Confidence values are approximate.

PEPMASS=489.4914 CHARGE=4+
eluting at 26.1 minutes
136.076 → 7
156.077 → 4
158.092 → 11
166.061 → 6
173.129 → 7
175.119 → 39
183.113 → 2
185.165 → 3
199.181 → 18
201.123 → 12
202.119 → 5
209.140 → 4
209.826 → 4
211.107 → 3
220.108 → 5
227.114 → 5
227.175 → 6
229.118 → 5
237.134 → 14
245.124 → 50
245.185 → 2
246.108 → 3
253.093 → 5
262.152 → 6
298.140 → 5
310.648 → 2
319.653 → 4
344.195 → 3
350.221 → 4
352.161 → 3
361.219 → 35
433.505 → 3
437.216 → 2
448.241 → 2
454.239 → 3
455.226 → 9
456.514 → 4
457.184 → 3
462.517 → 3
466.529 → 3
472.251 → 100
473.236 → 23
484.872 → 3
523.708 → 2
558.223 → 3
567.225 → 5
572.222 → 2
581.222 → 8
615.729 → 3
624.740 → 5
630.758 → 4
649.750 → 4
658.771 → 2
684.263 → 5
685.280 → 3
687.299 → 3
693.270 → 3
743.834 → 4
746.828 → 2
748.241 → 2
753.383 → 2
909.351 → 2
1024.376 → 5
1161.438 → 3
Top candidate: LIVHN[+0.9840]GYC[+57.0215]DGRAEHSIL [0.25]
Fragment annotation:
* 136.08 = immonium Y
* 199.18 = a2
* 227.18 = b2
* 245.19 = y2
* 743.83 = b13 2+
* 746.83 = y13 2+

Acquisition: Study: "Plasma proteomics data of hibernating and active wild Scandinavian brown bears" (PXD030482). In terms of species, the sample is from Ursus arctos arctos. Sample conditions: material: blood plasma (EDTA); extract: 50K MWCO filter permeate. The sample was digested using trypsin. For these measurements the instrument was Q Exactive HF and fragmentation was done by HCD.